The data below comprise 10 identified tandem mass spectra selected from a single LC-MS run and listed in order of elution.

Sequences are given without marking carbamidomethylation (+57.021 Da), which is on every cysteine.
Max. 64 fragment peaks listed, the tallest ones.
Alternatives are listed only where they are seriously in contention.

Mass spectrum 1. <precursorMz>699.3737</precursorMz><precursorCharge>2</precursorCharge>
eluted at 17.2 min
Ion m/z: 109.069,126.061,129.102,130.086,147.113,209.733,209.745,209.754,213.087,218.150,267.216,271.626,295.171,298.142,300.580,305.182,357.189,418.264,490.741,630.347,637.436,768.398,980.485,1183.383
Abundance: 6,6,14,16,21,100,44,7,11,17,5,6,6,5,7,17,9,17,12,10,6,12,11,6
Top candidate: AERPKGEPDISAK, probability 99%
Modified residues: none; Error: +1.3 ppm; Explained intensity: 42%; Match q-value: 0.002; Neutral mass: 1396.733 Da; Cleavage: one end was not made by the enzyme
Assignments: y(1)-H2O 129.102 | y(1)-NH3 130.086 | y(1) 147.113 | y(2) 218.150 | y(3) 305.182 | b(3) 357.189 | y(4) 418.264 | b(9)^2 490.741 | y(6) 630.347 | b(7) 768.398 | b(9) 980.485

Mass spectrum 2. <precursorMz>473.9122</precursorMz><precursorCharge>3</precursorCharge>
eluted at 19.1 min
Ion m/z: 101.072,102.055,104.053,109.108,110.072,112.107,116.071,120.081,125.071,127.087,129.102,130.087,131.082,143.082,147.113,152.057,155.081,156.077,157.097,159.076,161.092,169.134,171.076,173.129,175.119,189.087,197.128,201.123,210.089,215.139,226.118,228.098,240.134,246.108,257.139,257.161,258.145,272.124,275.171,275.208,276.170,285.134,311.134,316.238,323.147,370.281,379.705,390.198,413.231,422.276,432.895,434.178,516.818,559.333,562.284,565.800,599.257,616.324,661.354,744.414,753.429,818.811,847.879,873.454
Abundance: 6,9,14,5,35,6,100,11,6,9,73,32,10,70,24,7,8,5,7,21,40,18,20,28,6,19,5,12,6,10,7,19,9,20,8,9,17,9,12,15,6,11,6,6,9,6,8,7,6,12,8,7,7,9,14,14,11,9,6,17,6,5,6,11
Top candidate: STTGSLEGQHFKK, probability 99%
Modified residues: none; Error: -0.4 ppm; Explained intensity: 47%; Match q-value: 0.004; Neutral mass: 1418.715 Da; Cleavage: one end was not made by the enzyme
Assignments: immonium Q 101.072 | immonium E 102.055 | immonium H 110.072 | immonium F 120.081 | y(1)-H2O 129.102 | y(1)-NH3 130.087 | y(1) 147.113 | a(2) 161.092 | b(2)-H2O 171.076 | b(2) 189.087 | internal TGS-H2O 228.098 | internal GSL-H2O 240.134 | internal TGS 246.108 | internal GSL 258.145 | b(3)-H2O 272.124 | y(2) 275.208 | internal GQH 323.147 | internal HFK 413.231 | y(3) 422.276 | y(4) 559.333 | y(10)^2 565.800 | y(11)^2 616.324 | y(6) 744.414 | y(7) 873.454

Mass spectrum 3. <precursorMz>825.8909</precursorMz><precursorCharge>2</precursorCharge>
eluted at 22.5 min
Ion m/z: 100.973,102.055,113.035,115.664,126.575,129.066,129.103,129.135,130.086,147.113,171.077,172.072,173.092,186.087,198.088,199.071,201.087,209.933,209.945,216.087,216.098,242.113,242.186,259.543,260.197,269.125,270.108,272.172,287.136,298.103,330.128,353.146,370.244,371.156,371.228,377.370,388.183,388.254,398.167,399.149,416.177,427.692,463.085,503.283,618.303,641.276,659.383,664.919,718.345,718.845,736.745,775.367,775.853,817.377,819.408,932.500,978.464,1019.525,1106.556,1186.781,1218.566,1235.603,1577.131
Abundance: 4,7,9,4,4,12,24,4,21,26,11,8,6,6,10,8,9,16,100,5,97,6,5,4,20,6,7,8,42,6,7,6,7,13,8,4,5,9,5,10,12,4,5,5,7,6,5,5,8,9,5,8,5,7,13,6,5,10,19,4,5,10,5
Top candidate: TNAEESSICRDQLK, probability 99%
Modified residues: only the fixed ones; Error: -0.4 ppm; Explained intensity: 64%; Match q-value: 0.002; Neutral mass: 1649.767 Da; Cleavage: one end was not made by the enzyme
Assignments: immonium E 102.055 | y(1)-H2O 129.103 | y(1)-NH3 130.086 | y(1) 147.113 | internal AE-CO 173.092 | internal NA 186.087 | b(2)-H2O 198.088 | b(2)-NH3 199.071 | internal AE 201.087 | b(2) 216.098 | y(2)-H2O 242.186 | y(2) 260.197 | b(3)-H2O 269.125 | b(3)-NH3 270.108 | b(3) 287.136 | internal AEE 330.128 | y(3)-H2O 370.244 | y(3)-NH3 371.228 | a(4) 388.183 | y(3) 388.254 | b(4)-H2O 398.167 | b(4)-NH3 399.149 | b(4) 416.177 | y(4) 503.283 | y(10)^2 618.303 | y(5) 659.383 | y(12)^2 718.345 | y(12)^2+i 718.845 | y(13)^2 775.367 | parent-NH3^2 817.377 | y(6) 819.408 | y(7) 932.500 | y(8) 1019.525 | y(9) 1106.556 | y(10)-NH3 1218.566 | y(10) 1235.603

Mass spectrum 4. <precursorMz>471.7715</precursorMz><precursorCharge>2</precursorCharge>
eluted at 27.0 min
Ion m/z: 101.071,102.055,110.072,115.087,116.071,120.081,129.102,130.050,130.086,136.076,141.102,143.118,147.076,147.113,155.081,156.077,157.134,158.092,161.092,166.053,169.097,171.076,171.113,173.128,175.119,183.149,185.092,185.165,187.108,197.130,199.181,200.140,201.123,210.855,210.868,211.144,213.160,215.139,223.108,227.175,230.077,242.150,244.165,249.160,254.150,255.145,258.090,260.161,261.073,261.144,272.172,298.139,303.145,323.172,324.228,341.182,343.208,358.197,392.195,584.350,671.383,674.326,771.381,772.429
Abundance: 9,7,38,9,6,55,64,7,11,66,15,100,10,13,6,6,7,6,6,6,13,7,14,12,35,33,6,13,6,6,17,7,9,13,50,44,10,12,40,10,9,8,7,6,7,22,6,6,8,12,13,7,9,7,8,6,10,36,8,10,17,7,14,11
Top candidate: GLTSIQAPR, probability 99%
Modified residues: none; Error: -1.0 ppm; Explained intensity: 24%; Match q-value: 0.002; Neutral mass: 941.528 Da; Cleavage: one end was not made by the enzyme
Assignments: immonium Q 101.071 | a(2) 143.118 | y(1)-NH3 158.092 | b(2) 171.113 | y(1) 175.119 | a(3) 244.165 | b(3)-H2O 254.150 | y(2)-NH3 255.145 | y(2) 272.172 | b(4)-H2O 341.182 | y(3) 343.208 | y(5) 584.350 | y(7) 772.429

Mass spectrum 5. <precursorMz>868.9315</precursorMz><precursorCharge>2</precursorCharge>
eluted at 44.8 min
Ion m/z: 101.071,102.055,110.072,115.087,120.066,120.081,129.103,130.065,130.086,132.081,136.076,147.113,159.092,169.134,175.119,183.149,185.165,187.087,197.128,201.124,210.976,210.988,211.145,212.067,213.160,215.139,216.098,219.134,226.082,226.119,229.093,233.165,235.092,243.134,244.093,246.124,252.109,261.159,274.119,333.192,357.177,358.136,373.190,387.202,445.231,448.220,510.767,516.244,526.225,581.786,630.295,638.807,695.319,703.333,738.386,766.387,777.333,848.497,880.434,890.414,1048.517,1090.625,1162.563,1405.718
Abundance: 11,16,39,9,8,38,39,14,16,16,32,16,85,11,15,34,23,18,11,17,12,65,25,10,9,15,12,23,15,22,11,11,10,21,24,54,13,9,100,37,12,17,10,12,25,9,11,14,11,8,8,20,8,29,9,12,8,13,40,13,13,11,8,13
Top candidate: SWIELHNPANNELVT, probability 99%
Modified residues: none; Error: -2.6 ppm; Explained intensity: 42%; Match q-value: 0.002; Neutral mass: 1735.848 Da; Cleavage: one end was not made by the enzyme
Assignments: y(1)-H2O 102.055 | immonium H 110.072 | y(1) 120.066 | immonium W 159.092 | y(2)-H2O 201.124 | y(2) 219.134 | a(2) 246.124 | b(2) 274.119 | internal NEL 357.177 | internal NNE 358.136 | b(3) 387.202 | b(4) 516.244 | internal PANNE 526.225 | b(10)^2 581.786 | b(11)-NH3^2 630.295 | b(11)^2 638.807 | b(12)^2 703.333 | b(6) 766.387 | b(7) 880.434 | b(9) 1048.517 | b(10) 1162.563

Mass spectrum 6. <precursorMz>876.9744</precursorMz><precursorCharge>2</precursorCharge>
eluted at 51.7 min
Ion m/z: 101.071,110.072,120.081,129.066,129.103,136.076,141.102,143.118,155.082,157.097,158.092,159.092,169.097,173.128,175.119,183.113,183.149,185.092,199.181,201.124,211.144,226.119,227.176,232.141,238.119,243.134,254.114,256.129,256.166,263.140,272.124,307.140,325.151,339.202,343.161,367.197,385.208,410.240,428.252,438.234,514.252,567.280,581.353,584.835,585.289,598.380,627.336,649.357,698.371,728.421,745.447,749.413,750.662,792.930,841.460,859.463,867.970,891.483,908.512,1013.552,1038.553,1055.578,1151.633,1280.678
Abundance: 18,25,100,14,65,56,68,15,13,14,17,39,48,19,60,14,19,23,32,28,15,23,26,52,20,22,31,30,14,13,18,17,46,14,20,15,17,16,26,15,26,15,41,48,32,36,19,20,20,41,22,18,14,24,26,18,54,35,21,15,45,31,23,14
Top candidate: APSSLELFYFPIRGR, probability 99%
Modified residues: none; Error: -0.9 ppm; Explained intensity: 76%; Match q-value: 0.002; Neutral mass: 1751.934 Da; Cleavage: one end was not made by the enzyme
Assignments: immonium F 120.081 | immonium Y 136.076 | a(2) 141.102 | internal PS-CO 157.097 | y(1)-NH3 158.092 | b(2) 169.097 | internal SL-CO 173.128 | y(1) 175.119 | internal SL-H2O 183.113 | internal PI-CO 183.149 | internal PS 185.092 | internal SL 201.124 | internal PI 211.144 | y(2) 232.141 | b(3)-H2O 238.119 | internal LE 243.134 | internal PSS-H2O 254.114 | b(3) 256.129 | internal PSS 272.124 | b(4)-H2O 325.151 | b(4) 343.161 | internal PSSL 385.208 | b(5)-H2O 438.234 | internal PSSLE 514.252 | b(6)-H2O 567.280 | y(5)-NH3 581.353 | y(9)^2 584.835 | b(6) 585.289 | y(5) 598.380 | internal PSSLEL 627.336 | y(10)^2 649.357 | b(7) 698.371 | y(6)-NH3 728.421 | y(6) 745.447 | y(12)^2 749.413 | y(13)^2 792.930 | y(14)^2 841.460 | parent-H2O^2 867.970 | y(7)-NH3 891.483 | y(7) 908.512 | y(8)-NH3 1038.553 | y(8) 1055.578 | y(9)-NH3 1151.633 | y(10)-NH3 1280.678

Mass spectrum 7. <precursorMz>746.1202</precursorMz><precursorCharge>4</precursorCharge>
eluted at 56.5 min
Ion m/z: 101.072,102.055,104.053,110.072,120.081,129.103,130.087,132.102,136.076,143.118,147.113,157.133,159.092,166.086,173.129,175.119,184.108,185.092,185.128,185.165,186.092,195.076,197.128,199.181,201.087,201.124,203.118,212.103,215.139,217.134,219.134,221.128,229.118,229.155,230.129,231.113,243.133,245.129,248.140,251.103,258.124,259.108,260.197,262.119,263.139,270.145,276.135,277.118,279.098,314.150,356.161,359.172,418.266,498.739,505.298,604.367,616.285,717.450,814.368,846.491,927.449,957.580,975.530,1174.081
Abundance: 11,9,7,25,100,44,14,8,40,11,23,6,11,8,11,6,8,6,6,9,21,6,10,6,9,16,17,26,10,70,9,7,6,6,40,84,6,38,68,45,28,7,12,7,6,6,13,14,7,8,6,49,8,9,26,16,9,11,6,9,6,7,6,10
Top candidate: QFPFNPNMTEEHYKQLEELVSGTLK selected as M+2, probability 85%
Modified residues: none; Explained intensity: 49%; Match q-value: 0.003; Neutral mass: 2980.452 Da (M+2 peak)
Assignments: a(1) 101.072 | immonium E 102.055 | immonium M 104.053 | immonium H 110.072 | immonium F 120.081 | y(1)-H2O 129.103 | y(1)-NH3 130.087 | immonium Y 136.076 | y(1) 147.113 | y(4)-NH3^2 201.124 | a(2) 248.140 | b(2)-H2O 258.124 | b(2)-NH3 259.108 | y(2) 260.197 | b(2) 276.135 | b(3)-NH3 356.161 | internal PFN 359.172 | y(4) 418.266 | y(5) 505.298 | y(6) 604.367 | b(5)-H2O 616.285 | y(7) 717.450 | y(8) 846.491 | y(9) 975.530

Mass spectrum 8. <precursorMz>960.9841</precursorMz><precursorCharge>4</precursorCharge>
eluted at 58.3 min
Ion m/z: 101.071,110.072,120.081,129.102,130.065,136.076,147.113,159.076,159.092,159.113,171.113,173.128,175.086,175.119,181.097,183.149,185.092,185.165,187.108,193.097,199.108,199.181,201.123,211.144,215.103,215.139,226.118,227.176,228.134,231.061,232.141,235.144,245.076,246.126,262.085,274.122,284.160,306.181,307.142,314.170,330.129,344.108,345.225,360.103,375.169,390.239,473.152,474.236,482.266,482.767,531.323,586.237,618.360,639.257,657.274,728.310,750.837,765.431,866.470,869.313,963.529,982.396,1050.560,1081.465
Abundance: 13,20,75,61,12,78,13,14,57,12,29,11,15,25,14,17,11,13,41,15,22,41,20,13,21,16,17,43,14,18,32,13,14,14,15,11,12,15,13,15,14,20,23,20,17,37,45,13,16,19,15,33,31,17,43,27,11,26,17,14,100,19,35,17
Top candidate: LLYVTCIVPDGNRPDYLSVVDVDDASPTFSSVIGR selected as M+1, probability 85%
Modified residues: only the fixed ones; Explained intensity: 43%; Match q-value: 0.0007; Neutral mass: 3839.907 Da (M+1 peak)
Assignments: immonium F 120.081 | immonium Y 136.076 | y(1) 175.119 | a(2) 199.181 | b(2) 227.176 | y(2) 232.141 | internal VVD 314.170 | internal DVD 330.129 | y(3) 345.225 | internal TCI 375.169 | b(3) 390.239 | internal VTCI 474.236 | y(9)^2 482.266 | y(9)^2+i 482.767 | y(5) 531.323 | y(6) 618.360 | y(7) 765.431 | y(8) 866.470 | y(9) 963.529 | y(10) 1050.560

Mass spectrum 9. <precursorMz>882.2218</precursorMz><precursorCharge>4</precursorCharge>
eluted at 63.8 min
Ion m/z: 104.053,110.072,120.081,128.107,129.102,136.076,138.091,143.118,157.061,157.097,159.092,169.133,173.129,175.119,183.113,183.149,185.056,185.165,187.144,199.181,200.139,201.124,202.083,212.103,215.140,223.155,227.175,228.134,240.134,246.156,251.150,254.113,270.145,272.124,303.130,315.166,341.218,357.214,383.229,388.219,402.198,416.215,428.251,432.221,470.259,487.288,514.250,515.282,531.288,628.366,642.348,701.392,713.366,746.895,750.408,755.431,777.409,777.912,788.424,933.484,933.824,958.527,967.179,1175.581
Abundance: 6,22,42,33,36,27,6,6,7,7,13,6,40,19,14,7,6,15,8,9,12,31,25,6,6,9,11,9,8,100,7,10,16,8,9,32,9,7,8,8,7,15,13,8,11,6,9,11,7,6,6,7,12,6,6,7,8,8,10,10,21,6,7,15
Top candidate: VTSNLLVPSSIEKIFEVDKHIGCAVSGLVADAR selected as M+1, probability 90%
Modified residues: only the fixed ones; Explained intensity: 71%; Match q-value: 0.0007; Neutral mass: 3524.858 Da (M+1 peak)
Assignments: immonium H 110.072 | immonium F 120.081 | a(2) 173.129 | y(1) 175.119 | b(2)-H2O 183.113 | internal LL-CO 199.181 | internal NL-CO 200.139 | b(2) 201.124 | internal SN 202.083 | internal HI-CO 223.155 | internal LL 227.175 | internal NL 228.134 | y(2) 246.156 | internal HI 251.150 | internal PSS-H2O 254.113 | b(3)-H2O 270.145 | internal PSS 272.124 | internal TSN 303.130 | internal SNL 315.166 | internal NLL 341.218 | internal VSGL 357.214 | b(4) 402.198 | internal TSNL 416.215 | internal SNLL 428.251 | y(4) 432.221 | a(5) 487.288 | internal PSSIE 514.250 | b(5) 515.282 | y(5) 531.288 | b(6) 628.366 | internal PSSIEK 642.348 | y(7) 701.392 | y(14)^2 713.366 | y(15)^2 777.409 | y(15)^2+i 777.912 | y(8) 788.424 | y(26)^3 933.484 | y(26)^3+i 933.824 | y(10) 958.527 | y(12) 1175.581

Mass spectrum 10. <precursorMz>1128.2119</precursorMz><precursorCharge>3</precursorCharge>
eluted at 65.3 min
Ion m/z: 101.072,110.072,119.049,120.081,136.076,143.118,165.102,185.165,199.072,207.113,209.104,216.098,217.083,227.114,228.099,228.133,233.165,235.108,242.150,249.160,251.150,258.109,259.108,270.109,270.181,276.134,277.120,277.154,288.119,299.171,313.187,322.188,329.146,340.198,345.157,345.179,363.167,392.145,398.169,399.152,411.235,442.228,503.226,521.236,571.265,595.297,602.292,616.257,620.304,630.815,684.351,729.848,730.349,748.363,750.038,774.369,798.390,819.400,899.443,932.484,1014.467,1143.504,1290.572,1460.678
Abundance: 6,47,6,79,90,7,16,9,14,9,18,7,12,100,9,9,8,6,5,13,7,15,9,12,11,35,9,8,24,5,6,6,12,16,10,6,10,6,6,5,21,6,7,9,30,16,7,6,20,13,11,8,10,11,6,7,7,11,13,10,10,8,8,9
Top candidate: FQSSAVQALQEASEAYLVGLFEDTNLCAIHA, probability 99%
Modified residues: only the fixed ones; Error: -1.4 ppm; Explained intensity: 87%; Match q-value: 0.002; Neutral mass: 3381.614 Da; Cleavage: one end was not made by the enzyme
Assignments: immonium Q 101.072 | immonium H 110.072 | immonium F 120.081 | immonium Y 136.076 | internal SE-H2O 199.072 | internal AY-CO 207.113 | y(2)-H2O 209.104 | internal QS 216.098 | internal SE 217.083 | y(2) 227.114 | internal VQ 228.133 | internal AY 235.108 | internal LQ 242.150 | internal YL-CO 249.160 | internal IH 251.150 | internal QE 258.109 | b(2)-NH3 259.108 | internal EAS-H2O 270.109 | internal LVG 270.181 | b(2) 276.134 | internal FE 277.120 | internal YL 277.154 | internal EAS 288.119 | internal AVQ 299.171 | internal QAL 313.187 | y(3)-H2O 322.188 | internal QEA 329.146 | y(3) 340.198 | b(3)-H2O 345.157 | internal SSAV 345.179 | b(3) 363.167 | internal FED 392.145 | y(4) 411.235 | internal ALQE 442.228 | b(5)-H2O 503.226 | b(5) 521.236 | y(5) 571.265 | b(6)-H2O 602.292 | b(6) 620.304 | y(6) 684.351 | b(7)-H2O 730.349 | b(7) 748.363 | y(7) 798.390 | b(8) 819.400 | y(8) 899.443 | b(9) 932.484 | y(9) 1014.467 | y(10) 1143.504 | y(11) 1290.572 | y(13) 1460.678

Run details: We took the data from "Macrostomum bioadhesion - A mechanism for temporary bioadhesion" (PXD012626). The origin of the sample is Macrostomum lignano. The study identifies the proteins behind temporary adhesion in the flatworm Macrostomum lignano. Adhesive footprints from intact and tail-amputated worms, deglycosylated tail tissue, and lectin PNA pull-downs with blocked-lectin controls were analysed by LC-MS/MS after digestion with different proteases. Recorded for this sample: strain: DV1. Digested with trypsin. Fragmentation was carried out by HCD, with Q Exactive as the instrument.